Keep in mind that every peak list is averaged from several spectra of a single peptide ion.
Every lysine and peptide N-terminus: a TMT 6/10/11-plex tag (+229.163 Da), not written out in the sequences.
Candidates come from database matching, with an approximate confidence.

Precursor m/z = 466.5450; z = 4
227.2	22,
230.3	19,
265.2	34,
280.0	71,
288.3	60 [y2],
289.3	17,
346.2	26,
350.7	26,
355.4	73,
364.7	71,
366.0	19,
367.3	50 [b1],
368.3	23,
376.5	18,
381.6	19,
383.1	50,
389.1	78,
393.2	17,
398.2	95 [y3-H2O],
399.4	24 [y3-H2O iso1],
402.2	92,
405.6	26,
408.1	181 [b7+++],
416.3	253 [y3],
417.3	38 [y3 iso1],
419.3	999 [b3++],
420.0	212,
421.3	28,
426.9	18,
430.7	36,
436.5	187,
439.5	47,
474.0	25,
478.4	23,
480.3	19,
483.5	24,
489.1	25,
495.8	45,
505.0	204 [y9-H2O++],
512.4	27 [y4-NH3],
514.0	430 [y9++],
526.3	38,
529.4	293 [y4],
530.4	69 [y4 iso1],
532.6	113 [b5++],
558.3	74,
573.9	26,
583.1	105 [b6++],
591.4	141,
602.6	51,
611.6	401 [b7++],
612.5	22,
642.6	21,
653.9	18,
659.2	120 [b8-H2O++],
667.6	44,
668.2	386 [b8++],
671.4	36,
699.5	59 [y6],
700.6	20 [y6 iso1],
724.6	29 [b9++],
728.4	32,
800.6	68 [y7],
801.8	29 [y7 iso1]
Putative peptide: HLKPETGLLQLR, 99%
Elemental formula: C79[13C]8H149N21[15N]2O21; Intensity explained: 68%; Residues the ladder does not order: L2-K3, P4-E5, L11-R12

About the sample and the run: Origin (species): Zea mays. Dissociation method: CID. MS2 resolution: low (0.5 m/z tolerance).